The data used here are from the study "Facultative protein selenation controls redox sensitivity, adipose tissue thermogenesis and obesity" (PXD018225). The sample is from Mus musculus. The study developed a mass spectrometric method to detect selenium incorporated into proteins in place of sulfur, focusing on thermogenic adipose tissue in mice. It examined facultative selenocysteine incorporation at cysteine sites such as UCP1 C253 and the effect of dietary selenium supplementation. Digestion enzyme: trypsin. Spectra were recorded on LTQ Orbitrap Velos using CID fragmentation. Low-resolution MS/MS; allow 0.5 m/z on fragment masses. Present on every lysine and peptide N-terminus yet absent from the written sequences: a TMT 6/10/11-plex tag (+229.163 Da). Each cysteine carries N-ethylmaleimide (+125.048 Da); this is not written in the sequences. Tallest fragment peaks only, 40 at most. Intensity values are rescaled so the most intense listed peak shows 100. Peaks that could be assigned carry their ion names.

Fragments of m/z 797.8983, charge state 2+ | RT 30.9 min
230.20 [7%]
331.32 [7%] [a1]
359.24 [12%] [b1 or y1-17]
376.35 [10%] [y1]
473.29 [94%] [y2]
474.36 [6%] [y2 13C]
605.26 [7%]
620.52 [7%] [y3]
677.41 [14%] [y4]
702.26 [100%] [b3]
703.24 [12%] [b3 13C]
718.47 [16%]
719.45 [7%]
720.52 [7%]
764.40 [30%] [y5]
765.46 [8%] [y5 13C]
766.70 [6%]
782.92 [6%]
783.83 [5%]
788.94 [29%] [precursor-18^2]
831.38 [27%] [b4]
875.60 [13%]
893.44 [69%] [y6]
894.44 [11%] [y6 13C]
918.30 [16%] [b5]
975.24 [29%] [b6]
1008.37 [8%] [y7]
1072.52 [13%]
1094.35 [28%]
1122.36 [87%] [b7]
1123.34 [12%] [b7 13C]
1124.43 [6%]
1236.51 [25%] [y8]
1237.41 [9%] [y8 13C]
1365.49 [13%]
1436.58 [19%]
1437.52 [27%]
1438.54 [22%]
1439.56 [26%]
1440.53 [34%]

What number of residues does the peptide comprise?
Number of residues: 9.

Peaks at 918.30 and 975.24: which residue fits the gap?
The distance between the peaks is 56.94, which fits the residue mass of glycine (G), 57.02.

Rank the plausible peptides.
* ECDESGFPK, 99%